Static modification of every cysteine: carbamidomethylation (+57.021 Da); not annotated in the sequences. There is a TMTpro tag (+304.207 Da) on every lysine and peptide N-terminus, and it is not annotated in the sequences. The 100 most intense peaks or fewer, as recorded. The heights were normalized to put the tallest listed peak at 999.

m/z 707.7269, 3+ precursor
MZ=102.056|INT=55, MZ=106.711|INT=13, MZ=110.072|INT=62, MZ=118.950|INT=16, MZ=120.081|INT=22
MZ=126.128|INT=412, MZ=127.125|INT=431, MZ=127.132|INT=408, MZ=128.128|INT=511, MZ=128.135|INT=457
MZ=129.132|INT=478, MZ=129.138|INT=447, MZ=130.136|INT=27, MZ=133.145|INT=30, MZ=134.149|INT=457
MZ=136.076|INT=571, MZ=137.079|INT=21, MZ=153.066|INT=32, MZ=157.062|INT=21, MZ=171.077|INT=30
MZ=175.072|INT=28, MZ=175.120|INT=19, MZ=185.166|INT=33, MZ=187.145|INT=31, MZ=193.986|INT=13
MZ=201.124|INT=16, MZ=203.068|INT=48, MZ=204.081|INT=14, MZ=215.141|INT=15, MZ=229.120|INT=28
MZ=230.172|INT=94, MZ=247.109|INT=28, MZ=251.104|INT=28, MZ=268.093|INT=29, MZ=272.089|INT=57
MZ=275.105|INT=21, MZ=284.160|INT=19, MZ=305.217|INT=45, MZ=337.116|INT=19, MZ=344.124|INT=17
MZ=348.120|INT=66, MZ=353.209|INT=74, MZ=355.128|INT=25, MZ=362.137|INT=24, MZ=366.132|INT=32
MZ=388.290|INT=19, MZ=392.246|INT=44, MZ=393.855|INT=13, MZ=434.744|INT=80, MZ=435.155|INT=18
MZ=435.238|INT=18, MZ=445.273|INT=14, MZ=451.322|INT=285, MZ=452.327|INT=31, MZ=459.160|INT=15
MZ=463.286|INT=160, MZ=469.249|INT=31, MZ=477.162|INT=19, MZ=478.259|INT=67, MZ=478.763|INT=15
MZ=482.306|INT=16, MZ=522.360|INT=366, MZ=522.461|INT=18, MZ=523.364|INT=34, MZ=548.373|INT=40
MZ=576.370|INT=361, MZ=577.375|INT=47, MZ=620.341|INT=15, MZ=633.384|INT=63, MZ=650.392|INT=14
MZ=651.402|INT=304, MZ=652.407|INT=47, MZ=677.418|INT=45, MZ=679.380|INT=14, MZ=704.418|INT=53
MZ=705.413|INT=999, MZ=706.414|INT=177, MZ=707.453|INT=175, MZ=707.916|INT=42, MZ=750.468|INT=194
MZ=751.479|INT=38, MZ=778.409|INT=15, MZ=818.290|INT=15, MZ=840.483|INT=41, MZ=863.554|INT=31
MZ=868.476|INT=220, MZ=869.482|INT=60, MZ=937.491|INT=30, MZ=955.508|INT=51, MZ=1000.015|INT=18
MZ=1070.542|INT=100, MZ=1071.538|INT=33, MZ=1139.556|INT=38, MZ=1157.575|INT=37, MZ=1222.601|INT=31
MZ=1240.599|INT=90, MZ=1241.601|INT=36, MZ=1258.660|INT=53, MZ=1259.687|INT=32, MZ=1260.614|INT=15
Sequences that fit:
#1 SAIEYSDSTLVEAK - confident
Mods: only the fixed ones
Formula: C81[13C]14H155N17[15N]4O32
Bonds covered: 13 of 13
Taxon: Mus musculus
Neutral mass: 2120.159 Da
Peak identities: 102.056 -> imm E; 126.128 -> reporter; 127.125 -> reporter; 127.132 -> reporter; 128.128 -> reporter; 128.135 -> reporter; 129.132 -> reporter; 129.138 -> reporter; 130.136 -> reporter; 133.145 -> reporter; 134.149 -> reporter; 136.076 -> imm Y; 137.079 -> imm Y M+1; 175.072 -> int. SD-CO; 187.145 -> int. TL-CO; 201.124 -> int. VE-CO; 203.068 -> int. SD; 215.141 -> int. TL; 229.120 -> int. VE; 251.104 -> int. YS; 305.217 -> intact tag; 348.120 -> int. YSD-H2O; 366.132 -> int. YSD; 392.246 -> b1; 445.273 -> b2-H2O; 451.322 -> y1; 452.327 -> y1 M+1; 463.286 -> b2; 522.360 -> y2; 523.364 -> y2 M+1; 548.373 -> a3; 576.370 -> b3; 577.375 -> b3 M+1; 633.384 -> y3-H2O; 651.402 -> y3; 652.407 -> y3 M+1; 677.418 -> a4; 705.413 -> b4; 706.414 -> b4 M+1; 750.468 -> y4; 840.483 -> a5; 863.554 -> y5; 868.476 -> b5; 869.482 -> b5 M+1; 937.491 -> b6-H2O; 955.508 -> b6; 1070.542 -> b7; 1071.538 -> b7 M+1; 1139.556 -> b8-H2O; 1157.575 -> b8; 1240.599 -> b9-H2O; 1241.601 -> b9-H2O M+1

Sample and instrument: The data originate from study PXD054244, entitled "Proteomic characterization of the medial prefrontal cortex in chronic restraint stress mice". Sample source (organism): Mus musculus. Sample details: material: medial prefrontal cortex. The digest was prepared with trypsin. Spectra were acquired on Orbitrap Fusion Lumos.